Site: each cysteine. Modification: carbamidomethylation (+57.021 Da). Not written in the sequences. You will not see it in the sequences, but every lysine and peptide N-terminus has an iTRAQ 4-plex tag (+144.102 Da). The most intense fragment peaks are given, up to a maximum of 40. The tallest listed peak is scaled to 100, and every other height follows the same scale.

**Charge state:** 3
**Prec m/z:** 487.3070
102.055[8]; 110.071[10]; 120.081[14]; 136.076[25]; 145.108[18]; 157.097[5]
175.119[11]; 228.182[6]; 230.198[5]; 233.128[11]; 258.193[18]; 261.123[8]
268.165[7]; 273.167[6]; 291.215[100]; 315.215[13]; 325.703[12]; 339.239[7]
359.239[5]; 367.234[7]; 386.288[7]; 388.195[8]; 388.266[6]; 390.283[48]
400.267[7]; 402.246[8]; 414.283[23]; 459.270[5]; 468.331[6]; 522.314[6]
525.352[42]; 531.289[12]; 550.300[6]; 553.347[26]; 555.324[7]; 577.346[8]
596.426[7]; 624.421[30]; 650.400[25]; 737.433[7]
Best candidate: LPLGVVSPYVK (99%)
Modifications: only the fixed ones; Elemental formula: C65[13C]6H118N14[15N]2O16; Theoretical neutral mass: 1458.9054 Da; Error: -4.2 ppm; Intensity explained: 69%; Bond coverage: 9 of 10; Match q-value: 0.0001; Residues whose order the peaks leave open: P2-L3
Annotation:
- y1+, 291.215
- y2+, 390.283
- b4+, 525.352
- b5+, 624.421
- y3+, 553.347
- imm. Y, 136.076
- y4+, 650.400
- b1+, 258.193
- tag ion, 145.108
- y4++, 325.703
- int. PY-CO, 233.128
- int. PY, 261.123
- int. PLGV, 367.234
- int. PLG, 268.165
- y5+, 737.433
- a5+, 596.426
- b3+, 468.331
- a1+, 230.198
- int. GV, 157.097

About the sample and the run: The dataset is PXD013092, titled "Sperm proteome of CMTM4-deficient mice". Derived from Mus musculus. Sample conditions: material: sperm; itraq mix: Cmtm4 knockout and wild type. Peptides were produced with trypsin as the protease. Instrument used: Q Exactive.